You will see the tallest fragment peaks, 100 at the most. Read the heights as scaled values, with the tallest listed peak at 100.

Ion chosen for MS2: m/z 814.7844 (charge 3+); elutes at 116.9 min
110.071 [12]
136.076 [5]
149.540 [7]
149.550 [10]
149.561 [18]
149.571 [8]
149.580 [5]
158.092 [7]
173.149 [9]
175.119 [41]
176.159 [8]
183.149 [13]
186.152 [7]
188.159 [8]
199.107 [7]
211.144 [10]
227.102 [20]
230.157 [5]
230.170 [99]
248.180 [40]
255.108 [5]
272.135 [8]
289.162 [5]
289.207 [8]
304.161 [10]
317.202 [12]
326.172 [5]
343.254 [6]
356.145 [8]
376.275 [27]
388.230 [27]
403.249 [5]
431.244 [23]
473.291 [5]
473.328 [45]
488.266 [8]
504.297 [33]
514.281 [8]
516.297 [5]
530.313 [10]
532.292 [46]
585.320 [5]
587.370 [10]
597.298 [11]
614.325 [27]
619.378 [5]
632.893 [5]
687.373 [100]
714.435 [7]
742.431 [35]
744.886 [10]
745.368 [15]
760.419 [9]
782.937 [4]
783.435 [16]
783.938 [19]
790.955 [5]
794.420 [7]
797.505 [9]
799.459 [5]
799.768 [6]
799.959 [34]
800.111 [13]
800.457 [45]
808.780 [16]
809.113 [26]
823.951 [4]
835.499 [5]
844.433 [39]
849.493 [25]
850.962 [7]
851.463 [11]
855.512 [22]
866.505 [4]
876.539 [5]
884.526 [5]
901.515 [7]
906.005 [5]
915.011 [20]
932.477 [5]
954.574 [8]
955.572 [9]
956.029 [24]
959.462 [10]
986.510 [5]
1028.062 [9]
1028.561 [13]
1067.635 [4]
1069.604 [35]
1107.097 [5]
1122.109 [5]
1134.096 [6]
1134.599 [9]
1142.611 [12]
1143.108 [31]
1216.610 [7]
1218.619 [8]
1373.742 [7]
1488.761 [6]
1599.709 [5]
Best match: (+229.16)-SNTPILVDGK(+229.16)DVMPEVNR - secure
Calculated mass: 2441.3354 Da
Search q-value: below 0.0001
Measured neutral mass: 2441.331 Da
Ion assignments: y10++ at 687.37; whole tag at 230.17; b3+ at 532.29; b11++ M+1 at 800.46; y1+ at 175.12; y7+ at 844.43; b8+ at 1069.60; b5+ at 742.43; b11++ at 799.96; a3+ at 504.30; y3+ at 388.23; y5+ at 614.33; prec-NH3+++ at 809.11; b12++ at 849.49; y15++ at 956.03; b2+ at 431.24; b6+ at 855.51; b13++ at 915.01; int PE at 227.10; prec-H2O+++ at 808.78; y6+ at 745.37; b15++ M+1 at 1028.56; int PI-CO at 183.15; b1+ at 317.20; y5-NH3+ at 597.30; y13++ M+1 at 851.46; int DGK(+229.16) at 530.31; y8+ at 959.46; int PI at 211.14; y11++ at 744.89; b15++ at 1028.06; b7+ M+1 at 955.57; y2-NH3+ at 272.14; b7+ at 954.57; b3-H2O+ at 514.28; a1+ at 289.21; int TP at 199.11; y13++ at 850.96; y1-NH3+ at 158.09; a5+ at 714.44; y10+ at 1373.74; y12++ at 794.42; y11+ at 1488.76; y2+ at 289.16; int K(+229.16)D at 473.29; b13-H2O++ at 906.01; a2+ at 403.25; b11-H2O++ at 790.96; int PEV at 326.17

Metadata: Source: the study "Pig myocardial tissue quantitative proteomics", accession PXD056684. Species: Sus scrofa domesticus. Recorded for this sample: strain: Large White; material: myocardial tissue. The digestion used trypsin. Fragmentation: HCD; instrument: Orbitrap Fusion.